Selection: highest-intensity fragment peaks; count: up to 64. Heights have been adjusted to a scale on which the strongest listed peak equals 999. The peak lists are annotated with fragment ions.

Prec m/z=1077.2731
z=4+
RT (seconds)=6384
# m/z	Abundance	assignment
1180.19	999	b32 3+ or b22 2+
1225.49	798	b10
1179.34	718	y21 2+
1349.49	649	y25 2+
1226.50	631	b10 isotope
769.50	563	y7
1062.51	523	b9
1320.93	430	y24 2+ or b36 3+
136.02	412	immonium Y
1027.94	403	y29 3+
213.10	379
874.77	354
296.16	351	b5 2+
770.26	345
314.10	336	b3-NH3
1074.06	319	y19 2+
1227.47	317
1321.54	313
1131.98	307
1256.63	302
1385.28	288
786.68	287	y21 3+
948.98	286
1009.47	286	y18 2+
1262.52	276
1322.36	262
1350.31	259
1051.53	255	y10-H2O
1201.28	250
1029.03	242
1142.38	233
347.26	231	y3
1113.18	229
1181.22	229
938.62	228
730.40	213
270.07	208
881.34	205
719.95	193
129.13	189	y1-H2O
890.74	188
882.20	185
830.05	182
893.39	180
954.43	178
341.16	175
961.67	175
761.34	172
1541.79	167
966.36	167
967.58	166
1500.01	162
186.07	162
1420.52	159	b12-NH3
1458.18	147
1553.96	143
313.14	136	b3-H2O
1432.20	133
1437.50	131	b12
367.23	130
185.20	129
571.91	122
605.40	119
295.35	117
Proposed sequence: KSDLFQDDLYPDTAGPDAPIEAEDWFDGKNADPVLISLK
Confidence: 90%
Modifications: none
Chemical formula: C194H289N45O66
Monoisotopic mass: 4305.0641 Da
Mass error: -0.2 ppm
Share of listed intensity explained: 49%
Source protein: Coronin (coro1c.S, Q9PWG8)
Taxon: Xenopus laevis
Residues the ladder does not order: K1-F5, Q6-L9, P11-D12, T13-A14, G15-A18, P19-I20, A22-D32, P33-I36, S37-K39

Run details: The sample originates from Xenopus laevis. Recorded for this sample: material: egg extract; extract: biotinylated H3.3 N-terminal tail peptide pull-down, streptavidin beads. Protease used: trypsin. Which instrument and fragmentation? Orbitrap Fusion and HCD. Low-resolution MS/MS; allow 0.5 m/z on fragment masses.